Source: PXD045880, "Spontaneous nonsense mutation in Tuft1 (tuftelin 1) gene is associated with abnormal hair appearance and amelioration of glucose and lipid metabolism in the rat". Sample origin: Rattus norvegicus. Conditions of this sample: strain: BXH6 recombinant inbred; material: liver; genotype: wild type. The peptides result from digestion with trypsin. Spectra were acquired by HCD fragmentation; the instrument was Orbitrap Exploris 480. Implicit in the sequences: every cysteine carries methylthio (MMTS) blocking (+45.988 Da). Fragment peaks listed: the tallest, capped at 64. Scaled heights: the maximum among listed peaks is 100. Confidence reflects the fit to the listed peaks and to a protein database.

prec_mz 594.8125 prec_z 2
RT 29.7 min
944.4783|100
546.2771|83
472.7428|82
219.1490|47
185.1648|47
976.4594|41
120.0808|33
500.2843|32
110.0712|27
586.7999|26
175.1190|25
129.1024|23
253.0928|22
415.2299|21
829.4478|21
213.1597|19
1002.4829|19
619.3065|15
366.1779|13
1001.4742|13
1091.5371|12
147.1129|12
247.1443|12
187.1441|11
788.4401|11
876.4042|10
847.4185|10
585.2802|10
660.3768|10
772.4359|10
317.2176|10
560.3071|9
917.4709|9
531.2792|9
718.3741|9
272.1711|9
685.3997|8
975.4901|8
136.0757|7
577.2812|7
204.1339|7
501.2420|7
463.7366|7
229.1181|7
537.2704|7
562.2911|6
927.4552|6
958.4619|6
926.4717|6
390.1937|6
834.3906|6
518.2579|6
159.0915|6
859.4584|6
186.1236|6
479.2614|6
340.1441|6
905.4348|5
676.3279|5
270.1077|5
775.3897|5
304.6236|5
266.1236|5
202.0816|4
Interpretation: VIEEVTQDQK
Conf.: confident
Mods: none
Chemical formula: C50H85N13O20
Monoisotopic mass: 1187.6034 Da
Explained intensity: 17%
Bonds covered: 6 of 9
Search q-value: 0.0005
Order taken from the database: V1-I2, Q7-Q9
Peak identities: 185.1648 (a2); 976.4594 (y8); 129.1024 (y1-H2O); 213.1597 (b2); 619.3065 (y5); 147.1129 (y1); 847.4185 (y7); 718.3741 (y6); 518.2579 (y4)